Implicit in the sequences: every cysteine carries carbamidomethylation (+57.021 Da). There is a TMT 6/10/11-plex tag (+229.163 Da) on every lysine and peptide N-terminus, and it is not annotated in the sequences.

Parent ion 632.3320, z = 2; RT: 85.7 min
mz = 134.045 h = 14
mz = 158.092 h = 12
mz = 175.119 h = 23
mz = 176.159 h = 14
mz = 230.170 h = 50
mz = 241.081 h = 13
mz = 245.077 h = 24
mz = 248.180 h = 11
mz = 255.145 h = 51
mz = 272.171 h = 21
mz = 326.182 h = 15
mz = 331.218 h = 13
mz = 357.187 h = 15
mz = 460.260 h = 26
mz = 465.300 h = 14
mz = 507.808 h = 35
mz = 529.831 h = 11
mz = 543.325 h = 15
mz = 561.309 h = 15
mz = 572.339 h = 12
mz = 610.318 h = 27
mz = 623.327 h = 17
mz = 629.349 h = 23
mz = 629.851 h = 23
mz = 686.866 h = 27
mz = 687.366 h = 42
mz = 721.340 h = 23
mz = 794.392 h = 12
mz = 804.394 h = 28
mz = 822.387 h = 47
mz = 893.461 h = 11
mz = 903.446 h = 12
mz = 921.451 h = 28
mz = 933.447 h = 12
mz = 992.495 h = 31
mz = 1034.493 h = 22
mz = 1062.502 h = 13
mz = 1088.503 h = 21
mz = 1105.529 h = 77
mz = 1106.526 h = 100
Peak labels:
m/z 175.119: y1 +R
m/z 272.171: y2 +P
m/z 543.325: y5 +TVA
m/z 933.447: y8 +ETC
m/z 331.218: b1 +T
m/z 460.260: b2 +E
m/z 561.309: b3 +T
m/z 721.340: b4 +C
m/z 822.387: b5 +T
m/z 921.451: b6 +V
m/z 992.495: b7 +A
m/z 158.092: y1-NH3
m/z 255.145: y2-NH3
m/z 326.182: y3-NH3
m/z 903.446: b6-H2O
m/z 794.392: a5
m/z 893.461: a6
m/z 623.327: precursor-H2O(2+)
m/z 230.170: cleaved tag
Candidates:
1) TETCTVAPR, probability 0.99
Elemental formula: C49[13C]4H91N14[15N]O18S
Theoretical neutral mass: 1262.6492 Da
Precursor mass error: +0.2 ppm
Taxon: Homo sapiens
Observed mass: 1262.649 Da

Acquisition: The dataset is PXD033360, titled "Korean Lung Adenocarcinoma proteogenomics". The sample comes from Homo sapiens. Sample details: material: lung tissue; clinical group: never-smoker lung adenocarcinoma without EGFR or ALK alteration; extract: tryptic peptides, high-pH reversed-phase fraction, global proteome; fraction: 18. The peptides result from digestion with trypsin. Tandem mass spectra were obtained on Q Exactive by means of HCD fragmentation.